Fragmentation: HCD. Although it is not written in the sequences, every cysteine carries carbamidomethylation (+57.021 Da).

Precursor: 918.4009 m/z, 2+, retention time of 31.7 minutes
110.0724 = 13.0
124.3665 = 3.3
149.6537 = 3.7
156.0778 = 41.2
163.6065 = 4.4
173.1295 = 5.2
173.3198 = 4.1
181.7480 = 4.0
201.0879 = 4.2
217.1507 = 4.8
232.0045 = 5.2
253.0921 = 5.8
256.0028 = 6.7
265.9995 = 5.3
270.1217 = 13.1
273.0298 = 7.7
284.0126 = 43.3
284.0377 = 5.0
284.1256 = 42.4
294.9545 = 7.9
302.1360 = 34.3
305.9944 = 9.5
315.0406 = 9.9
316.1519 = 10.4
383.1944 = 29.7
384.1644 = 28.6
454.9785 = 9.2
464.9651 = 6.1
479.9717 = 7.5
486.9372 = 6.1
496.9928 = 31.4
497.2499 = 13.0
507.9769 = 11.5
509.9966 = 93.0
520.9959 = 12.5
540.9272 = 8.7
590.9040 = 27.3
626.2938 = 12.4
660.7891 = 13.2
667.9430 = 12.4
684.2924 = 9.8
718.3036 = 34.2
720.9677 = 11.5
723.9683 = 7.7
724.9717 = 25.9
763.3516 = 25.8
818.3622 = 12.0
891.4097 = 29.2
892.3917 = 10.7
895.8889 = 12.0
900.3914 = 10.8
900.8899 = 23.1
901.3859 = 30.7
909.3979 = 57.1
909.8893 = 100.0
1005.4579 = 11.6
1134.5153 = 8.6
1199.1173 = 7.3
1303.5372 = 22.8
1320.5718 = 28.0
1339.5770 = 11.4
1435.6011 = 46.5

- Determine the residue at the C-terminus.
  Histidine, written H.

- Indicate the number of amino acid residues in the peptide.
  17 residues long.

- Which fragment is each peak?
  - imm(H), 110.07
- y1, 156.08
- b2, 201.09
- y2-17, 253.09
- y2, 270.12
- b3-18, 284.13
- b3, 302.14
- TVN(+0.98) internal, 316.15
- b4-18, 383.19
- y3, 384.16
- y4, 497.25
- y5, 626.29
- y12^2, 660.79
- b7-18, 684.29
- y13^2, 718.30
- y6, 763.35
- y15^2, 818.36
- y8, 891.41
- precursor-18^2, 909.40
- precursor-17^2, 909.89
- y9, 1005.46
- y10, 1134.52
- y12-17, 1303.54
- y12, 1320.57
- y13, 1435.60

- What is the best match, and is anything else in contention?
  EATVN(+0.98)GEENGAHEINNH
Estimated confidence: 0.99

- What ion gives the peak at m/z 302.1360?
  Identity of m/z 302.1360: b3 - the first 3 residues (EAT), charge 1+.

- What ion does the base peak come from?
  The ion precursor-17^2 accounts for m/z 909.8893: the whole peptide after loss of ammonia.

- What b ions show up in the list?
  b2 and b3.